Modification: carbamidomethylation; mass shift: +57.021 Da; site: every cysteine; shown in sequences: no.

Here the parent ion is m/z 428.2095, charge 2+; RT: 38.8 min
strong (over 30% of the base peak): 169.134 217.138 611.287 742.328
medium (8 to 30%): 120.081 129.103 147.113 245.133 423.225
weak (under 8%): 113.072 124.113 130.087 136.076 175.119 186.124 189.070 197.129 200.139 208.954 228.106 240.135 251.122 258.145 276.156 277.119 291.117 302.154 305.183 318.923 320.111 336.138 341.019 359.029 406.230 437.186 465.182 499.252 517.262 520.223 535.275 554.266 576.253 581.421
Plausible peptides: {"LMGMFEK": "99%"}
Modified residues: none | Chemical formula: C38H62N8O10S2 | Precursor error: +1.7 ppm | Intensity explained: 64% | Protein: Rab GDP dissociation inhibitor alpha (GDI1, P31150) | Position in protein: 131-137 | Order not fixed by the main ion series: none
Assigned peaks: immonium F at 120.081 | y1-H2O at 129.103 | y1-NH3 at 130.087 | y1 at 147.113 | internal MG at 189.070 | a2 at 217.138 | b2 at 245.133 | y2-H2O at 258.145 | y2 at 276.156 | internal FE at 277.119 | b3 at 302.154 | internal MGM at 320.111 | internal GMF at 336.138 | y3 at 423.225 | internal GMFE at 465.182 | y4 at 554.266 | y5 at 611.287 | y6 at 742.328

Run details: The sample was obtained from Homo sapiens. MS/MS fragmentation: HCD.